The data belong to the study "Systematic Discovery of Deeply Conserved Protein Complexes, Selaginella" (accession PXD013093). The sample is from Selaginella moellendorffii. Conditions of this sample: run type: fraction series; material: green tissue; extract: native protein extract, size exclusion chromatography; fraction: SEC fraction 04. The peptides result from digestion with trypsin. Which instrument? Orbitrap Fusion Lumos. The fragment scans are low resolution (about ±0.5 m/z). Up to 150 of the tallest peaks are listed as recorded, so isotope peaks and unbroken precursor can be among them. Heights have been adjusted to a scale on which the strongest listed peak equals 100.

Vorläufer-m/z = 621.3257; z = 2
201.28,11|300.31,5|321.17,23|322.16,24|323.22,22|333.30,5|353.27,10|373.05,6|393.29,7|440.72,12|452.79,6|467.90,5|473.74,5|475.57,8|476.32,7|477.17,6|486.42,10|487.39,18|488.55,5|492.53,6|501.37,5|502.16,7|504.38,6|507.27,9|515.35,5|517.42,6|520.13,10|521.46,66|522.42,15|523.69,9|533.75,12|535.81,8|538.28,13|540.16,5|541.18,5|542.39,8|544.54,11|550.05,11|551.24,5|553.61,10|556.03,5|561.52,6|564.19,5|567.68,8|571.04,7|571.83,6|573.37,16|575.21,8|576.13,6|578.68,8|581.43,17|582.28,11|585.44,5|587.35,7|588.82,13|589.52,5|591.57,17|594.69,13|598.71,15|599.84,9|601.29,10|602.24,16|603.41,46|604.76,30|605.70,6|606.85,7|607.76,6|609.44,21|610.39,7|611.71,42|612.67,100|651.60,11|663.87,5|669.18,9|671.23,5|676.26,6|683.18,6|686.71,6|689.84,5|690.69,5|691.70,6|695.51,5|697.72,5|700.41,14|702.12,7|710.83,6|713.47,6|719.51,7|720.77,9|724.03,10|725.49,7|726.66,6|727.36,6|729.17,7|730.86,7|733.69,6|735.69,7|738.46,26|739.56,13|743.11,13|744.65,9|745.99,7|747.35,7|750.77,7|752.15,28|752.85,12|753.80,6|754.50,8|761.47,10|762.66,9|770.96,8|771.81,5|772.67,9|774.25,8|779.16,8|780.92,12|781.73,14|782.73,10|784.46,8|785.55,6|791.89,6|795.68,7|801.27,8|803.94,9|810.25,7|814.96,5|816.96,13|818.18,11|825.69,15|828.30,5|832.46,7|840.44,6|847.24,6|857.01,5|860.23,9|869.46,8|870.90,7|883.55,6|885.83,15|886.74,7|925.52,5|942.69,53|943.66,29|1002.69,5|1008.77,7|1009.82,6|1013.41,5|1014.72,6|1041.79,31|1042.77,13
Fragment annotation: 333.30 [y3] | 591.57 [y5] | 738.46 [y6] | 885.83 [y7] | 942.69 [y8] | 1041.79 [y9] | 521.46 [y9++] | 201.28 [b2] | 651.60 [b6] | 1008.77 [b9] | 486.42 [b5-H2O] | 612.67 [precursor-H2O++] | 739.56 [y6 isotope] | 886.74 [y7 isotope] | 943.66 [y8 isotope] | 1042.77 [y9 isotope]
Peptide: SLVGFFEEVSK (confidence 98%)
Chemical formula: C58H88N12O18
Precursor mass error: +2.3 ppm
Intensity explained: 25%
Backbone bonds with an ion: 7 of 10
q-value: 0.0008
Stretches of unproven order: S1-L2, S10-K11